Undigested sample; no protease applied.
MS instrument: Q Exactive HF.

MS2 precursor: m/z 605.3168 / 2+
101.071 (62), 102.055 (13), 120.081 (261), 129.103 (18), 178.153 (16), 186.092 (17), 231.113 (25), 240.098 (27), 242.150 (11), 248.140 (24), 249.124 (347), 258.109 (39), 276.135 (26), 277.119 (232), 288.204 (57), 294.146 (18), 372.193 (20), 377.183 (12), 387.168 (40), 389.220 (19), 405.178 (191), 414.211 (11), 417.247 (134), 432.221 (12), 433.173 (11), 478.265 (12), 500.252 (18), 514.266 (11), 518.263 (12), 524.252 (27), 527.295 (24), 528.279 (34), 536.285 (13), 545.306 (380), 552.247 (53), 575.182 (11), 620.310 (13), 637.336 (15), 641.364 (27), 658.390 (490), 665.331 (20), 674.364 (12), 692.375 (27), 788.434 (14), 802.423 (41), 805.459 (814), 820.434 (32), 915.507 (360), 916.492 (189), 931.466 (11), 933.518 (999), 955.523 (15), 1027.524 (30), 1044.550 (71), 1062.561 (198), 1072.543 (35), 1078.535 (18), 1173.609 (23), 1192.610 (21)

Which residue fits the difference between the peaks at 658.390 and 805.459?
The spacing of 147.069 matches phenylalanine (F), whose residue mass is 147.068.

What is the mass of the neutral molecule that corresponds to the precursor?
Taking the proton mass 1.00728 off the m/z and then multiplying by 2 gives 1208.619 Da.

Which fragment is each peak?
{"imm. Q": 101.071, "imm. E": 102.055, "imm. F": 120.081, "EQ-H2O internal": 240.098, "LQ internal": 242.150, "QF-CO internal": 248.140, "a2": 249.124, "EQ internal": 258.109, "QF internal": 276.135, "b2": 277.119, "y2": 288.204, "a3": 377.183, "b3-H2O": 387.168, "QFL internal": 389.220, "b3": 405.178, "QER internal": 414.211, "y3": 417.247, "EQFL internal": 518.263, "a4": 524.252, "y4-H2O": 527.295, "y4-NH3": 528.279, "y4": 545.306, "b4": 552.247, "a5": 637.336, "y5-NH3": 641.364, "y5": 658.390, "b5": 665.331, "y6-NH3": 788.434, "y6": 805.459, "y7-H2O": 915.507, "y7-NH3": 916.492, "y7": 933.518, "y8-H2O": 1044.550, "y8": 1062.561, "b8": 1078.535}

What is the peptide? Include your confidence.
FEQFLQERI
Reliability: 99%

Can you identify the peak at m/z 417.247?
The ion at m/z 417.247 is y3, corresponding to the last 3 residues (ERI), charge 1+.

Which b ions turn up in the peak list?
b2, b3, b4, b5 and b8.